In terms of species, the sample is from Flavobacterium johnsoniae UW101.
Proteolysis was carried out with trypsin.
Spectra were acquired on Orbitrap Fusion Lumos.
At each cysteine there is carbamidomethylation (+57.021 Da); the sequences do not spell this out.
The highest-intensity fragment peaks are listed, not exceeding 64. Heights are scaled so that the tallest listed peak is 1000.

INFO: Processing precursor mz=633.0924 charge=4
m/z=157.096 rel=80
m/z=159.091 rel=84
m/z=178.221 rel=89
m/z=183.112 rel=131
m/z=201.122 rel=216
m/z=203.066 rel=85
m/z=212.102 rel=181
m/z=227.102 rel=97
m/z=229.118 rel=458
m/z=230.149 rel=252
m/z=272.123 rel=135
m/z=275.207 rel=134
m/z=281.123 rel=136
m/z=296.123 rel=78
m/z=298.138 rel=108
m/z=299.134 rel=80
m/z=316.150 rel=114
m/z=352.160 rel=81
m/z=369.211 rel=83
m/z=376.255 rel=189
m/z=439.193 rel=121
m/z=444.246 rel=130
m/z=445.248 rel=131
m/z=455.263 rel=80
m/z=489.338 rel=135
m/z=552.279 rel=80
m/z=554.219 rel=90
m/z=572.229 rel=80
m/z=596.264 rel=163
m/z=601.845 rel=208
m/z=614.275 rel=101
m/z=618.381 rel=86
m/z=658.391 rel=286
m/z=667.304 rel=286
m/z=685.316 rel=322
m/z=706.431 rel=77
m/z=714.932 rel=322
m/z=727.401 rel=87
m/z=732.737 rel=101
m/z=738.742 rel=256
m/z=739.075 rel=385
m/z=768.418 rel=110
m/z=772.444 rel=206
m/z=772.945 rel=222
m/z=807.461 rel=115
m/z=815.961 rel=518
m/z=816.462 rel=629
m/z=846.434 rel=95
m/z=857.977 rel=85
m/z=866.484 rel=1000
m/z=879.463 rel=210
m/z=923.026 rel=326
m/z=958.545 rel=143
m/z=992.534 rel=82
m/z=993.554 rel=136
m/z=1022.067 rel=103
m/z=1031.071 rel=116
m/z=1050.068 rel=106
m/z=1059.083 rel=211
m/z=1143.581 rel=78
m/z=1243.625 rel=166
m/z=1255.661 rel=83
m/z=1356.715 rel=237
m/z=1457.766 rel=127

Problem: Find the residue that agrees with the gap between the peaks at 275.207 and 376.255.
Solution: Observed difference: 101.048. Matching residue: threonine (T). Residue mass: 101.048.

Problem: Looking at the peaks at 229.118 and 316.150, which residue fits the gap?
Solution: That is a gap of 87.032, so it matches serine (S) (residue mass 87.032).

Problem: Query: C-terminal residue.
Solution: Lysine (K).

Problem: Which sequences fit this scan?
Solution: IDSPGGSALTSDLIWREIEITKK
P(correct): 0.99
Lower-ranked matches: n/a

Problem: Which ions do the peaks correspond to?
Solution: y2 +KK at 275.207, y3 +T at 376.255, y4 +I at 489.338, y5 +E at 618.381, y9^2 at 601.845, y10^2 +I at 658.391, y11^2 +L at 714.932, y12^2 +D at 772.444, y13^2 +S at 815.961, y14^2 +T at 866.484, y15^2 +L at 923.026, y16^2 +A at 958.545, y19^2 +GGS at 1059.083, y20^3 +P at 738.742, b2 +ID at 229.118, b3 +S at 316.150, b7 at 614.275, b8 +A at 685.316, y14-NH3^2 at 857.977, y17-NH3^2 at 993.554, y18-NH3^2 at 1022.067, y19-H2O^2 at 1050.068, b3-H2O at 298.138, b7-H2O at 596.264, b8-H2O at 667.304, a2 at 201.122, internal-DS at 203.066, internal-PGG at 212.102, internal-TK at 230.149, internal-SPGG at 299.134, Imm-W at 159.091, y20^3 13C at 739.075, y12^2 13C at 772.945, y13^2 13C at 816.462

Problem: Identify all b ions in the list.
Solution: b2, b3, b7 and b8.

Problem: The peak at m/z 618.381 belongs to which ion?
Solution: The ion y5 accounts for m/z 618.381: the last 5 residues (EITKK), charge 1+.

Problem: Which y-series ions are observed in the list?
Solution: y2, y3, y4, y5, y9, y10, y11, y12, y13, y14, y15, y16, y19 and y20.